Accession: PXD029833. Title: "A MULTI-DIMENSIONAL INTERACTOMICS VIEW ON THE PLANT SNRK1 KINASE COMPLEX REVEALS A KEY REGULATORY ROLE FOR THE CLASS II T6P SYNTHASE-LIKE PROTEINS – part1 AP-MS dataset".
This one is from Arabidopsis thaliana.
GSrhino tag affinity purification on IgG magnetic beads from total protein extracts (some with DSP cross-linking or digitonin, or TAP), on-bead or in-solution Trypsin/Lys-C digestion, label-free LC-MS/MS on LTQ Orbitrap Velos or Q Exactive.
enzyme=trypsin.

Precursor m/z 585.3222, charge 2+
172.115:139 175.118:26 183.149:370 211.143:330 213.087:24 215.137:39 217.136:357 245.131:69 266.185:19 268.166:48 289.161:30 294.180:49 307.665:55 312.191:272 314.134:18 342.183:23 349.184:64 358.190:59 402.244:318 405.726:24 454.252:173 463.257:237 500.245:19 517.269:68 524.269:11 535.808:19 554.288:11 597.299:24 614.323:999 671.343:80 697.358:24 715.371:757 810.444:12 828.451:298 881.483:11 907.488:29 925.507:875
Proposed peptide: MLPLTPDLGGR
How sure: 0.99
Other contenders: none close
Theoretical neutral mass: 1168.6274 Da
Precursor error: +2.1 ppm
Matched intensity: 95%
From protein: Alpha,alpha-trehalose-phosphate synthase [UDP-forming] 5 (TPS5, O23617)
Taxon: Arabidopsis thaliana
Measured neutral mass: 1168.630 Da
Peptide ends: one end was not made by the enzyme
Order not fixed by the main ion series: M1-L2
Interpreted peaks:
172.115 139 unknown
175.118 26 y1
183.149 370 internal LP-CO
211.143 330 internal LP
213.087 24 internal PD
215.137 39 internal LT
217.136 357 a2
245.131 69 b2
266.185 19 unknown
268.166 48 unknown
289.161 30 y3
294.180 49 internal PLT-H2O
307.665 55 y6++
312.191 272 internal PLT
314.134 18 internal TPD
342.183 23 b3
349.184 64 y7-H2O++
358.190 59 y7++
402.244 318 y4
405.726 24 y8-H2O++
454.252 173 y9-H2O++
463.257 237 y9++
500.245 19 y5-NH3
517.269 68 y5
524.269 11 internal PLTPD
535.808 19 unknown
554.288 11 unknown
597.299 24 y6-NH3
614.323 999 y6
671.343 80 unknown
697.358 24 y7-H2O
715.371 757 y7
810.444 12 y8-H2O
828.451 298 y8
881.483 11 b8
907.488 29 y9-H2O
925.507 875 y9